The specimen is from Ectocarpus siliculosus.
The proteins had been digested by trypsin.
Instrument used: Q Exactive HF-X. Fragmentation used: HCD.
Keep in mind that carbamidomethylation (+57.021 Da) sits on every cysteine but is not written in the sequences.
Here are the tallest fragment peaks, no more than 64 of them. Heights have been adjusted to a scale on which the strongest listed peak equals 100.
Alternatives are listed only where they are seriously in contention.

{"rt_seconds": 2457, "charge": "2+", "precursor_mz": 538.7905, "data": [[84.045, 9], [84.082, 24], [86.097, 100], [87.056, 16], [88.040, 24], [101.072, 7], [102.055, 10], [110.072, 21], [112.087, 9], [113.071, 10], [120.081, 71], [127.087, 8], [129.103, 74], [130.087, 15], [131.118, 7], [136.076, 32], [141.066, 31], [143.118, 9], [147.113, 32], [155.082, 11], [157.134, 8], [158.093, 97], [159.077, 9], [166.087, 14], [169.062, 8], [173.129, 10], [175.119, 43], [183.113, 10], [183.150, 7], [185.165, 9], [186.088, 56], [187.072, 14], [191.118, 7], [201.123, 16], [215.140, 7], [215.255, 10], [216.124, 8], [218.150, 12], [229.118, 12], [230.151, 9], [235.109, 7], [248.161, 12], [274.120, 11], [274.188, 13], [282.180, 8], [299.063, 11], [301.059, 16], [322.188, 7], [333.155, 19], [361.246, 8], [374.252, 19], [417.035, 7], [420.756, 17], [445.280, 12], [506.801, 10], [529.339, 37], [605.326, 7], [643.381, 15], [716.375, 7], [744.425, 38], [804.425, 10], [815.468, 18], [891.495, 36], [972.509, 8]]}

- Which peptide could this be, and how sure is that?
  NAFTNPALTK
Probability: 99%
Alternatives: none in contention

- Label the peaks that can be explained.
  86.097 [imm(L/I)], 158.093 [a2], 129.103 [y1-H2O], 120.081 [imm(F)], 186.088 [b2], 744.425 [y7], 529.339 [y5], 891.495 [y8], 147.113 [y1], 84.082 [imm(K-NH3)], 333.155 [b3], 87.056 [a1], 643.381 [y6], 130.087 [y1-NH3], 248.161 [y2], 230.151 [y2-H2O], 169.062 [b2-NH3], 282.180 [PAL internal], 361.246 [y3], 322.188 [y6++], 215.140 [LT internal]

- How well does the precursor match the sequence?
  By calculation the m/z is 538.7904, which means an error of +0.2 ppm.

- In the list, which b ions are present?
  b2 and b3.

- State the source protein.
  Carbonyl reductase (Esi_0489_0017, D7G2V0), residues 184 to 193.